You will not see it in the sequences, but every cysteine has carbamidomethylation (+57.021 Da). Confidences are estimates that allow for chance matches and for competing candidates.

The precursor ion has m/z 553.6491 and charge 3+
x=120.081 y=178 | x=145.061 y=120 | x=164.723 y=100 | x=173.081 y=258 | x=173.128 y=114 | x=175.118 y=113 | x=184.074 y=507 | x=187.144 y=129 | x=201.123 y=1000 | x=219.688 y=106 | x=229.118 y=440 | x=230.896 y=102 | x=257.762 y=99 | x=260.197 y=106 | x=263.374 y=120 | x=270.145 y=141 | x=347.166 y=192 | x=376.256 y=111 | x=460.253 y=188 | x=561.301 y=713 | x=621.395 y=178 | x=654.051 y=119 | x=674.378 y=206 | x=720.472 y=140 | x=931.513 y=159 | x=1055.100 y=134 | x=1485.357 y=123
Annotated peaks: {"175.118": "y1 +R", "347.166": "y3 +GD", "460.253": "y4 +I", "561.301": "y5 +T", "674.378": "y6 +L", "931.513": "y9 +SGL", "229.118": "b2 +DL", "201.123": "a2", "145.061": "int. SG"}
Rank 1: DLISSLVSGLLTIGDR
Confidence: 90%
Chemical formula: C72H127N19O25
Share of listed intensity explained: 53%
Bonds covered: 7 of 15
Protein match: ATP-citrate synthase (NEMVEDRAFT_v1g211386, A7SFA3)

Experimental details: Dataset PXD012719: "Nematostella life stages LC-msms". The sample material stems from Nematostella vectensis. The proteins had been digested by trypsin. The spectra were recorded on Q Exactive. Fragment m/z values are singly charged equivalents where a charge could be assigned, and as recorded otherwise.